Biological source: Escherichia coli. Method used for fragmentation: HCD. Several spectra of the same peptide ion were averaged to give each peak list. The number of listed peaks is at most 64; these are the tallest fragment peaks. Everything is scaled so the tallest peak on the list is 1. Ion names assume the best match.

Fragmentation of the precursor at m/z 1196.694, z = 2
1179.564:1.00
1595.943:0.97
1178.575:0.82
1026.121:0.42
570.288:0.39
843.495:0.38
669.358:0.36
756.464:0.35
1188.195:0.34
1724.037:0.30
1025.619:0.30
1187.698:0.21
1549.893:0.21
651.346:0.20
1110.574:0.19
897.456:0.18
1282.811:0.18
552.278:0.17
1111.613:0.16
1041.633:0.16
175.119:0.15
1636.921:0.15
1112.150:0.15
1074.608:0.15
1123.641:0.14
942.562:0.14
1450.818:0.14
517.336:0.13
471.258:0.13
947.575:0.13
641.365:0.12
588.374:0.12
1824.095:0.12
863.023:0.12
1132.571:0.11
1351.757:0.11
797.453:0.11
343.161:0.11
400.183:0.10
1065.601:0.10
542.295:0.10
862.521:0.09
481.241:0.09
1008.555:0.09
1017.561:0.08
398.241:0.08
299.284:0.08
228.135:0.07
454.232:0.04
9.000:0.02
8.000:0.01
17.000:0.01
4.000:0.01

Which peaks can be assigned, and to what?
228.135,b3
343.161,b4
400.183,b5
481.241,b6-H2O
517.336,y5
542.295,a7
552.278,b7-H2O
570.288,b7
588.374,y6
641.365,a8
651.346,b8-H2O
669.358,b8
756.464,y8
797.453,b9
843.495,y9
862.521,y17++
863.023,y17++ iso1
942.562,y10
947.575,y19++
1008.555,b22-H2O++
1017.561,b22++
1025.619,y21++
1026.121,y21++ iso1
1041.633,y11
1065.601,b23-NH3++
1074.608,y22-NH3++
1110.574,b12
1123.641,b24++
1187.698,precursor-H2O++
1188.195,precursor-NH3++
1282.811,y13
1351.757,b14
1450.818,b15
1549.893,b16
1595.943,y16
1636.921,b17
1724.037,y17

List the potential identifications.
AVGDGVAVKPTDKIVVSPAAGTIVK
Estimated confidence: 0.99

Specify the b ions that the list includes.
b3, b4, b5, b7, b8, b9, b12, b14, b15, b16, b17, b22 and b24.

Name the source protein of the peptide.
PTS system N-acetylglucosamine-specific EIICBA component (nagE, P09323), residues 524 to 548.

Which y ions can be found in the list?
y5, y6, y8, y9, y10, y11, y13, y16, y17, y19 and y21.